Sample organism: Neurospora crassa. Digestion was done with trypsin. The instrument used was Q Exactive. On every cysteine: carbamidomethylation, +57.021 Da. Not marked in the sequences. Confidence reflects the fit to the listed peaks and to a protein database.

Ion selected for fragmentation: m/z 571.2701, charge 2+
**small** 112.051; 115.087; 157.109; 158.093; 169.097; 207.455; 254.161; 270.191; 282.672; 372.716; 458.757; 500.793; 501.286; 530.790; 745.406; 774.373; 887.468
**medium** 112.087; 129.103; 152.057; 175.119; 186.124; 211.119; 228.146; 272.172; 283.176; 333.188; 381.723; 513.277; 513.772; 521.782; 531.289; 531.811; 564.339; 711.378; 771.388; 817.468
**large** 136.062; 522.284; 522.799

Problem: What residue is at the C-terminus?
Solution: Arginine (R).

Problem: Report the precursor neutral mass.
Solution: 1140.526 Da, calculated as (m/z − 1.00728) × 2.

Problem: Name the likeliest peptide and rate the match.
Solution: RLS[+79.9663]KEDASR
Probability: 99%

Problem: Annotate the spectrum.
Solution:
parent-H3PO4++	522.284
y1	175.119
y3	333.188
immonium R-NH3	112.087
b6-H3PO4	711.378
y7-H3PO4	774.373
y8-H3PO4	887.468
y1-H2O	157.109
y1-NH3	158.093
b2	270.191

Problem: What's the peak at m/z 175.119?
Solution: It is y1 at m/z 175.119: the last residue (R), charge 1+.

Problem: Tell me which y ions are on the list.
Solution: y1 and y3.

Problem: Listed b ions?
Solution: b2.

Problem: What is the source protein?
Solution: 60S ribosomal protein L35 (NCU10498, A7UW39), residues 95 to 103.